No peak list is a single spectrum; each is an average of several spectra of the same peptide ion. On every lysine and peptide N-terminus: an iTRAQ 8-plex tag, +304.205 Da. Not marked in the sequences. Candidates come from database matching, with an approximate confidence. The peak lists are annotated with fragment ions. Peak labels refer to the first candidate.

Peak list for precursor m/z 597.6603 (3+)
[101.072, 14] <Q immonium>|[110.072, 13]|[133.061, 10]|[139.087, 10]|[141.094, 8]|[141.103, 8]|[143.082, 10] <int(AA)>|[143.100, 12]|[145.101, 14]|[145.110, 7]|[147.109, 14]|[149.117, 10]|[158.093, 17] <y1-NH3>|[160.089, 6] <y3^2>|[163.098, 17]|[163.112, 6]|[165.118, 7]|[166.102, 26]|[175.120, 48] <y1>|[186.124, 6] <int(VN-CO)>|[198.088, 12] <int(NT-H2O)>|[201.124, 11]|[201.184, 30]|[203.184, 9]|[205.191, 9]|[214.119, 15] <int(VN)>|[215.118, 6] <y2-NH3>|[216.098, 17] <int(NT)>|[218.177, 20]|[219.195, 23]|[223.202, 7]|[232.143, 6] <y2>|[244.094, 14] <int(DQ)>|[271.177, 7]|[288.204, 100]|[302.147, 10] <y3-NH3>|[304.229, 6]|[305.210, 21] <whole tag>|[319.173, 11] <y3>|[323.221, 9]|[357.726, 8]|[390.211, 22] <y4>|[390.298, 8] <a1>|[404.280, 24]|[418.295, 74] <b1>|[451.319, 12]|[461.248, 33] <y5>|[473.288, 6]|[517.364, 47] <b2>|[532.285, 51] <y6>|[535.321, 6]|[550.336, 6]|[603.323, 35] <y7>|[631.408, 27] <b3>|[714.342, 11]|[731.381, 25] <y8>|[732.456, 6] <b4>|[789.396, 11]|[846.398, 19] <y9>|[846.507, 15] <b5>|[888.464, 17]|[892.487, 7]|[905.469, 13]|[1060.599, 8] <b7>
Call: LVNTNVDQAAAASGR (confident)
Mods: only the fixed ones; Share of listed intensity explained: 53%; Backbone bonds with an ion: 14 of 14; From protein: Protein translocase subunit SecD (secD, P0AG90); Protein positions: 283-297; Order not shown by the fragments: none

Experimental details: The sample is from Escherichia coli. Peptides were fragmented with HCD.